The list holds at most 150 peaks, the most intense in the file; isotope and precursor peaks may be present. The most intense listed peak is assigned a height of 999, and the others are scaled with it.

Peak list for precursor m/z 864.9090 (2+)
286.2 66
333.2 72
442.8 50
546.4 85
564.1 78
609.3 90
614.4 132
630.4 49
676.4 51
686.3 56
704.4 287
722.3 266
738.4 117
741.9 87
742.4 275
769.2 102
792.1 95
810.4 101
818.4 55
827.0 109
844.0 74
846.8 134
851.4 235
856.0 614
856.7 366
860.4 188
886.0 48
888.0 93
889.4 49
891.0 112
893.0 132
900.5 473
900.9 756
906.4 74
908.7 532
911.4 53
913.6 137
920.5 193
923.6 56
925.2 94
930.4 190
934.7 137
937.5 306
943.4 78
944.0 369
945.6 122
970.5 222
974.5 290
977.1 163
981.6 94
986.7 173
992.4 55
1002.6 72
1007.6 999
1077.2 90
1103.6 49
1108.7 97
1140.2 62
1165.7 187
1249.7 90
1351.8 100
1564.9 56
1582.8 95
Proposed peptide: VFMGEGTPTAEEFWK
Posterior probability: 99%
Other contenders: none in contention
Elemental formula: C80H113N17O24S | Calculated monoisotopic mass: 1727.7865 Da | Mass error: +9.8 ppm | Share of listed intensity explained: 33% | Backbone bonds with an ion: 11 of 14 | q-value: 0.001 | Observed mass: 1727.803 Da | Order taken from the database: V1-F2, G4-E5, P8-T9
Identified fragments:
333.2 → y2
546.4 → b5-H2O
609.3 → y4
676.4 → y12(2+)
704.4 → b7-H2O
722.3 → b7
738.4 → y5
741.9 → y13(2+)
856.0 → precursor-H2O(2+)
920.5 → b9
1007.6 → y8
1103.6 → b11-NH3
1108.7 → y9
1165.7 → y10
1249.7 → b12
1351.8 → y12
1564.9 → b14-H2O
1582.8 → b14

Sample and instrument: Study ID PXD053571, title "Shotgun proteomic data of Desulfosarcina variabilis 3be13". The material is from Desulfosarcina variabilis str. Montpellier. Experimental condition: strain: 3be13; material: cell pellet. The digest was prepared with trypsin. Spectrometer: Bruker Daltonics amaZon series. Low-resolution MS/MS; allow 0.5 m/z on fragment masses.